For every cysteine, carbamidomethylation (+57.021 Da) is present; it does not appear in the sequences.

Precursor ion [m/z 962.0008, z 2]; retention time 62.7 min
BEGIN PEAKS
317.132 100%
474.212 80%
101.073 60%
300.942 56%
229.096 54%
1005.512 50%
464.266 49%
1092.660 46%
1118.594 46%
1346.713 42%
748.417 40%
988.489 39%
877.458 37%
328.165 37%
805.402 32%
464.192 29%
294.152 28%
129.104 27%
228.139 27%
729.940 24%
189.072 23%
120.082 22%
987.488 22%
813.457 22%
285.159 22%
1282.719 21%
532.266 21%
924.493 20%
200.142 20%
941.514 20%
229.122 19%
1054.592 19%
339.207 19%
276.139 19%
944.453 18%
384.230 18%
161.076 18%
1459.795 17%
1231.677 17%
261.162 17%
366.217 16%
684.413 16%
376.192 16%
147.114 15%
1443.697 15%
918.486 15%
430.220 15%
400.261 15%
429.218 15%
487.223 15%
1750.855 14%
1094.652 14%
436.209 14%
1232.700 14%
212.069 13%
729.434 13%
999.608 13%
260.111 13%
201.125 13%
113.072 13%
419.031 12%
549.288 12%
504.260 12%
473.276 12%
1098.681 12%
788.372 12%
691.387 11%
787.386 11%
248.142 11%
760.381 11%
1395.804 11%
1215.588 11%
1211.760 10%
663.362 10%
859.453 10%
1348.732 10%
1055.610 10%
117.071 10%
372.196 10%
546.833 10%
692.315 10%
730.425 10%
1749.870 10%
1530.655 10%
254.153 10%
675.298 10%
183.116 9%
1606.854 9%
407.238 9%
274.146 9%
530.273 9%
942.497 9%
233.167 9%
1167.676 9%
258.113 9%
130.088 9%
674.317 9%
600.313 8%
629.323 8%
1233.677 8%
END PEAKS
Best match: GMQFLDLIQEGNLGLM[Oxidation]K
Est. probability: 70%
Next best: GMQFLDLIQEGNIGLM[Oxidation]K 30%
Observed mass: 1921.987 Da
Assignments (best match):
ion	m/z
y1	147.11
y2	294.15
y3	407.24
y4	464.27
y6	691.39
y7	748.42
y8	877.46
y9	1005.51
y10	1118.59
y11	1231.68
y12	1346.71
y13	1459.80
y14	1606.85
b2	189.07
b3	317.13
b6	692.32
b7	805.40
b8	918.49
y1-H2O	129.10
y1-NH3	130.09
y2-H2O	276.14
y4-CH4SO	400.26
y7-CH4SO	684.41
y8-CH4SO	813.46
y8-H2O^2+	430.22
y9-CH4SO	941.51
y9-NH3	988.49
y12-CH4SO	1282.72
y13-CH4SO	1395.80
y15-NH3^2+	859.45
y16-H2O^2+	924.49
b6-NH3	675.30
b7-H2O	787.39
b7-NH3	788.37
b11-NH3	1215.59
a2	161.08
internal GNL	285.16
internal FLD	376.19
Q immonium	101.07
F immonium	120.08

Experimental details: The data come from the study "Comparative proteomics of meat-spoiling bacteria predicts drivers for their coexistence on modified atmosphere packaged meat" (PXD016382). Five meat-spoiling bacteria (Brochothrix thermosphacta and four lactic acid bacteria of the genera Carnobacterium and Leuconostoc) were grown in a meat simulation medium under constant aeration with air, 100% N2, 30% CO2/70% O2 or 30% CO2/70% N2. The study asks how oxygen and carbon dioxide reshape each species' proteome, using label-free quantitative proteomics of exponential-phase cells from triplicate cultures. Sample details: material: bacterial cells; medium: meat simulation medium; time: exponential growth phase. Digestion enzyme: trypsin. The spectra come from Q Exactive HF-X, and fragmentation was by HCD.